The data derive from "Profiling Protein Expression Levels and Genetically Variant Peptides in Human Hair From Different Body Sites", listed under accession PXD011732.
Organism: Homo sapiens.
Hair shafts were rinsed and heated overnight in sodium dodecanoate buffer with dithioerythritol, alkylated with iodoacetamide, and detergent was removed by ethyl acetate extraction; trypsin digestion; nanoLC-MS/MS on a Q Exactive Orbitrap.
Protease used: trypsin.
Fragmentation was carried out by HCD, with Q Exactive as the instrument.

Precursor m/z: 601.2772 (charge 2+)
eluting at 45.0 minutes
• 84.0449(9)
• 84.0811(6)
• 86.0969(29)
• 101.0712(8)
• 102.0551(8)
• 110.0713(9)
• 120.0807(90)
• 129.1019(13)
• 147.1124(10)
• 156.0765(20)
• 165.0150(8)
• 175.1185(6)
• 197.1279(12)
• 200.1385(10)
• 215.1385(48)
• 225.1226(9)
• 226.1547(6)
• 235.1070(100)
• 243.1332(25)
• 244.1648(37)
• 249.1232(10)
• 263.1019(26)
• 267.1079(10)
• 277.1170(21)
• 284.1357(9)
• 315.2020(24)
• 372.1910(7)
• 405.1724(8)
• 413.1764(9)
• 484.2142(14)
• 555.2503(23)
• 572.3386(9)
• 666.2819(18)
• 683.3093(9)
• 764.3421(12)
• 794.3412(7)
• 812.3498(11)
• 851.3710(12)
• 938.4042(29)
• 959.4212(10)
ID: ELFEQAAEQH 0.99
Modifications: none; Elemental formula: C52H76N14O19; Theoretical neutral mass: 1200.5411 Da; Mass error: -1.1 ppm; Share of listed intensity explained: 56%; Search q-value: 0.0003; Protein: Calcium homeostasis modulator protein 4 (CALHM4, Q5JW98); Location: 230-239; Protein's organism: Homo sapiens; Neutral mass: 1200.540 Da; Termini: one end was not made by the enzyme; Residues the ladder does not order: E1-L2
What each peak is:
84.0449 → imm(E-H2O)
86.0969 → imm(L/I)
101.0712 → imm(Q)
102.0551 → a1
110.0713 → imm(H)
120.0807 → imm(F)
156.0765 → y1
215.1385 → a2
225.1226 → b2-H2O
243.1332 → b2
249.1232 → internal-FE-CO
267.1079 → y2-NH3
277.1170 → internal-FE
284.1357 → y2
372.1910 → b3-H2O
413.1764 → y3
484.2142 → y4
555.2503 → y5
666.2819 → y6-NH3
683.3093 → y6
794.3412 → y7-H2O
812.3498 → y7
959.4212 → y8